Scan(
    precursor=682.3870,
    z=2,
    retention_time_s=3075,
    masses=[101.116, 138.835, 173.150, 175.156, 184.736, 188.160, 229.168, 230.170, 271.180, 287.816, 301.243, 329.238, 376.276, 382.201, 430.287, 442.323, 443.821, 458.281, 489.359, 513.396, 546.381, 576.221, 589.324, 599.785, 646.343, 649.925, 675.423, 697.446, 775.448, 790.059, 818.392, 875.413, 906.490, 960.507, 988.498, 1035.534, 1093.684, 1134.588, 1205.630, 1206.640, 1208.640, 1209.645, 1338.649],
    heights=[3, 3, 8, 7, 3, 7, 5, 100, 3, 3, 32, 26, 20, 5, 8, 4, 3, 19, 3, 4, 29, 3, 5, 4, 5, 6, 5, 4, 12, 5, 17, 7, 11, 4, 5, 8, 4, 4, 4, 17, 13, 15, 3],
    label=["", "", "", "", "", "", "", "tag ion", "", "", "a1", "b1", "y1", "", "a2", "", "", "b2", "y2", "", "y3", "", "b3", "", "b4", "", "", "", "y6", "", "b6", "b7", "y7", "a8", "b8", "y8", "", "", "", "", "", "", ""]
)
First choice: [TMT6plex]-VEMGGDGLK[TMT6plex]
Probability correct: 99%
Modified residues: a TMT 6/10/11-plex tag on the N-terminus and a TMT 6/10/11-plex tag on K9 | Explained intensity: 68% | Cleavages seen: 7 of 8 | Neutral mass: 1362.759 Da

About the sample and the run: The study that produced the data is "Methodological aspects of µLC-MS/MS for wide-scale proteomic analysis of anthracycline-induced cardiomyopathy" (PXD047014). The specimen is from Oryctolagus cuniculus. Recorded for this sample: strain: New Zealand White; material: left ventricular myocardium; tmt channels: daunorubicin-treated and saline control, 3 animals each. Proteins were cut into peptides with trypsin. MS instrument: Q Exactive | fragmentation: HCD.